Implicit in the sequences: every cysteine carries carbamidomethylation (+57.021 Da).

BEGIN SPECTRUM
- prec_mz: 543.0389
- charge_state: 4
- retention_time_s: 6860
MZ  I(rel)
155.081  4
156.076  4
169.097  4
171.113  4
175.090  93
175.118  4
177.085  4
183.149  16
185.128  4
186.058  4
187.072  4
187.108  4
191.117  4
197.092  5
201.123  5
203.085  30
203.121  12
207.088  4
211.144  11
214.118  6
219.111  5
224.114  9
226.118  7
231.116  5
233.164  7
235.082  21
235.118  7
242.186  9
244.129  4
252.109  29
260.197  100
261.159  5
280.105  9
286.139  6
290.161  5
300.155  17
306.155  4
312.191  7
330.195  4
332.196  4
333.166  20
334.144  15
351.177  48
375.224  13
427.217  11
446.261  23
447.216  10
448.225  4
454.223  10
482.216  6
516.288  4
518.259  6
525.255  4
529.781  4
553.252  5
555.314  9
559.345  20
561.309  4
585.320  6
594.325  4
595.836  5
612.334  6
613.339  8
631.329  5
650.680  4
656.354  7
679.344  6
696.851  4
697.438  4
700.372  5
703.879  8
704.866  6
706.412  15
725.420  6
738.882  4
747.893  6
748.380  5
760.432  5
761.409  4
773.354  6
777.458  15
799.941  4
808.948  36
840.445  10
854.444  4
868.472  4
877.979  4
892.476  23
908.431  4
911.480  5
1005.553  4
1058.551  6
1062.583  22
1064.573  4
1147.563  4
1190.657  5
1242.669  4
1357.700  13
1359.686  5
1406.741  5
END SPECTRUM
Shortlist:
- AMVNHPLTDKGLDAFLADIK, 99%
Modifications: none; Chemical formula: C97H157N25O29S; Error: -1.6 ppm; Cleavages seen: 14 of 19; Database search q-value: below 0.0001; Organism: Ruegeria pomeroyi; Measured neutral mass: 2168.126 Da; Residues the ladder does not order: A1-M2, V3-N4, P6-L7, T8-D9, I19-K20
Peak identities: y2 (260.197), y3 (375.224), y4 (446.261), y5 (559.345), y6 (706.412), y8 (892.476), y9 (1005.553), y10 (1062.583), y11++ (595.836), y13 (1406.741), y13++ (703.879), y15++ (808.948), y16+++ (585.320), y18+++ (656.354), b2 (203.085), b5 (553.252), b13++ (696.851), y2-H2O (242.186), y15-H2O++ (799.941), y16-H2O++ (868.472), b11-NH3 (1147.563), a2 (175.090), internal GL (171.113), internal PL-CO (183.149), internal LA (185.128), internal DA (187.072), internal AF-CO (191.117), internal MV-CO (203.121), internal PL (211.144), internal VN (214.118), internal AF (219.111), internal NH-CO (224.114), internal MV (231.116), internal FL-CO (233.164), internal HP (235.118), internal DK (244.129), internal NH (252.109), internal FL (261.159), internal GLD (286.139), internal LDA (300.155), internal PLT (312.191), internal AFL (332.196), internal VNH (351.177), internal PLTD (427.217), internal MVNH (482.216), internal PLTDK (555.314), internal PLTDKG (612.334)

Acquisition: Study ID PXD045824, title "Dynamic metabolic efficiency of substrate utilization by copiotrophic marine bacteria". The study covers Alteromonas macleodii and Ruegeria pomeroyi DSS-3. Protein extracts, tryptic digest; trap and C18 Reprosil-Gold nanoLC column, 190 min formic acid/acetonitrile gradient; Orbitrap Fusion, orbitrap MS1 at 240000 resolution, data-dependent ion-trap MS/MS, label-free. Experimental condition: strain: DSS-3; material: cells; medium: acetate. Enzyme used for proteolysis: trypsin. Measurements were performed with Orbitrap Fusion as the instrument.